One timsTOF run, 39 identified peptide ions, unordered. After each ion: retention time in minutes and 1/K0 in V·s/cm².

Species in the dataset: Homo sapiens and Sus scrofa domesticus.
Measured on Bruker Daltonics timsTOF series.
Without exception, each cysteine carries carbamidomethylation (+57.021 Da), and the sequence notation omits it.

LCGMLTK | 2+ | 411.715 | 17.5 min | 0.741
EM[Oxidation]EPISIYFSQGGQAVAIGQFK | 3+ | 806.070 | 55.7 min | 0.993
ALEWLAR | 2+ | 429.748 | 33.4 min | 0.736
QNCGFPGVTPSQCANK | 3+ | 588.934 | 24.2 min | 0.815
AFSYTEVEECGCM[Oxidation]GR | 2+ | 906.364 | 34.1 min | 1.061
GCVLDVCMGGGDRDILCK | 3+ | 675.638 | 41.6 min | 0.844
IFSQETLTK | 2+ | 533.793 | 23.1 min | 0.825
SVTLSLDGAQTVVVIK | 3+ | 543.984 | 49.7 min | 0.788
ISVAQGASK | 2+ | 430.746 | 8.6 min | 0.735
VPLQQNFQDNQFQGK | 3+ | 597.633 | 31.0 min | 0.796
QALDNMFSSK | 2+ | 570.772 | 28.5 min | 0.843
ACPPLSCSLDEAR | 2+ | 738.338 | 27.2 min | 0.946
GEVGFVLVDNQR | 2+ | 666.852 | 35.8 min | 0.919
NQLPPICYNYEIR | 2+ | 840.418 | 40.9 min | 1.000
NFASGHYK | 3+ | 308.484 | 9.0 min | 0.665
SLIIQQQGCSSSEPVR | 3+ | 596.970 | 26.8 min | 0.831
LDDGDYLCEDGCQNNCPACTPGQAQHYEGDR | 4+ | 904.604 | 30.7 min | 0.844
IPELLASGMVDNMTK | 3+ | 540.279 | 49.0 min | 0.811
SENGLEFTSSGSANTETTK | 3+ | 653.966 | 23.5 min | 0.867
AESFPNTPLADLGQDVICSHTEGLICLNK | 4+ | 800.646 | 66.7 min | 0.930
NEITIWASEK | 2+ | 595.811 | 33.5 min | 0.852
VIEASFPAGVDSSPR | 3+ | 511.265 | 33.1 min | 0.812
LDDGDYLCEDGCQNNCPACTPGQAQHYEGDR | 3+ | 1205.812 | 30.7 min | 1.033
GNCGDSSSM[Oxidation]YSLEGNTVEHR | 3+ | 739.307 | 21.7 min | 0.924
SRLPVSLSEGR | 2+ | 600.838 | 25.4 min | 0.873
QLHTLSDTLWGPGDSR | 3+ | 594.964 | 38.3 min | 0.780
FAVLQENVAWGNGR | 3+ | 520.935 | 42.1 min | 0.781
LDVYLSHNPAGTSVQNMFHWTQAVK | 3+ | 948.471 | 59.3 min | 1.094
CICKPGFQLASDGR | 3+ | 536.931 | 27.6 min | 0.813
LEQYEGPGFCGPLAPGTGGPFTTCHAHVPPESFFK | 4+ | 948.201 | 60.0 min | 0.881
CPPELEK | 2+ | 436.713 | 11.0 min | 0.757
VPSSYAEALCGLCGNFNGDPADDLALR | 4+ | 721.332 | 58.2 min | 0.889
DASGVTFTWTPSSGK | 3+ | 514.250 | 36.1 min | 0.732
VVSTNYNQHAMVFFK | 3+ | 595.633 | 39.1 min | 0.859
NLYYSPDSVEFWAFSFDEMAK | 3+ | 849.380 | 73.8 min | 0.968
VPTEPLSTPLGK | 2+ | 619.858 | 30.7 min | 0.870
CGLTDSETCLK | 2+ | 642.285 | 20.9 min | 0.891
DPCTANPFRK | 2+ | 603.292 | 18.2 min | 0.867
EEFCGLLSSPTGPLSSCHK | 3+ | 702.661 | 44.4 min | 0.859